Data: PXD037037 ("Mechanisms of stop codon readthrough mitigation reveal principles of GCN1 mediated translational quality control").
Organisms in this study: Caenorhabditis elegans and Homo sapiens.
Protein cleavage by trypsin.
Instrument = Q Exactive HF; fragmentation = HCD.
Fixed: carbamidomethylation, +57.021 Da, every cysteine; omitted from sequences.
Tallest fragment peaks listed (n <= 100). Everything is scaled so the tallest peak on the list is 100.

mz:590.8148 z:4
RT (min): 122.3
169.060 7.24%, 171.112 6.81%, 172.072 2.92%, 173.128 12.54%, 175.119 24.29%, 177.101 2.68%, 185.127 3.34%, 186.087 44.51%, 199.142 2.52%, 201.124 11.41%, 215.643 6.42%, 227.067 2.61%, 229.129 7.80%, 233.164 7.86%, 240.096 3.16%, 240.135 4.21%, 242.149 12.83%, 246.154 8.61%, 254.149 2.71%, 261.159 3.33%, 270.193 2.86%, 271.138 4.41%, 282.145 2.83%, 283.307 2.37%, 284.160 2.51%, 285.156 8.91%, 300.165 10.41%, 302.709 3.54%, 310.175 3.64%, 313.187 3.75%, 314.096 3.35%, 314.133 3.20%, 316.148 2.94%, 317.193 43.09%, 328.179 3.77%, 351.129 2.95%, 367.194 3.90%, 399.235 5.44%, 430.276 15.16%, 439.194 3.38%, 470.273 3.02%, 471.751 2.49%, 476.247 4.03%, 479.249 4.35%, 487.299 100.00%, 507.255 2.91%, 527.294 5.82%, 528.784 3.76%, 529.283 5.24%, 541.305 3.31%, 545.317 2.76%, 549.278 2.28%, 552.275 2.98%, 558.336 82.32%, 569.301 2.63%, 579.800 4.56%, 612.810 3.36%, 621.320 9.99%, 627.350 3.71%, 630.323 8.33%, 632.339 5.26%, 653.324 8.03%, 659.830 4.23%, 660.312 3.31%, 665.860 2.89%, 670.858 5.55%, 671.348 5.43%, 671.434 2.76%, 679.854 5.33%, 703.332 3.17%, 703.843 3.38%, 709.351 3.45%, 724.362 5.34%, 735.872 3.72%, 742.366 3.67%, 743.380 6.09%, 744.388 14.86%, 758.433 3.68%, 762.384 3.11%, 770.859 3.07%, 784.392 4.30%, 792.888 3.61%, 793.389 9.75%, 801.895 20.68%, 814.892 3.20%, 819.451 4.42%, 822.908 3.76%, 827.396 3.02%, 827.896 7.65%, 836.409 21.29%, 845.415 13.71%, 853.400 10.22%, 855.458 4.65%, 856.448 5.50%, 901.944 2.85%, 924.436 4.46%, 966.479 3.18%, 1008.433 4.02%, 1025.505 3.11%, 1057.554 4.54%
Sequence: ANVGNLLHTHTTVEDSLAGLAAR
Estimated confidence: confident
Close rivals: nothing close
PTMs: none; Formula: C100H166N32O34; Monoisotopic mass: 2359.2244 Da; Precursor error: +2.4 ppm; Intensity explained: 74%; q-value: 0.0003; From protein: Uncharacterized protein ZK1236.5 (ZK1236.5, P34621); Protein positions: 122-144; Taxon: Caenorhabditis elegans; Measured neutral mass: 2359.230 Da
Interpreted peaks: [(487.299, "y5"), (558.336, "y6"), (186.087, "b2"), (317.193, "y3"), (175.119, "y1"), (836.409, "b16-H2O 2+"), (801.895, "b15 2+"), (430.276, "y4"), (744.388, "b14 2+"), (845.415, "b16 2+"), (242.149, "internal LAG"), (173.128, "internal TV-CO"), (201.124, "internal TV"), (300.165, "y3-NH3"), (621.320, "b12-H2O 2+"), (793.389, "b15-NH3 2+"), (285.156, "b3"), (246.154, "y2"), (630.323, "b12 2+"), (229.129, "y2-NH3"), (169.060, "b2-NH3"), (171.112, "internal GL"), (215.643, "y4 2+"), (670.858, "b13-H2O 2+"), (856.448, "y9-NH3"), (671.348, "b13-NH3 2+"), (679.854, "b13 2+"), (529.283, "b10 2+"), (855.458, "y9-H2O"), (579.800, "b11 2+"), (1057.554, "b10"), (819.451, "b8"), (271.138, "internal NVG"), (313.187, "internal AGLA"), (735.872, "b14-NH3 2+"), (792.888, "b15-H2O 2+"), (439.194, "b5-NH3"), (185.127, "internal LA"), (541.305, "y6-NH3"), (762.384, "y15-H2O 2+"), (470.273, "y5-NH3"), (552.275, "b6-NH3"), (316.148, "internal DSL"), (172.072, "internal GN"), (901.944, "b17 2+"), (569.301, "b6")]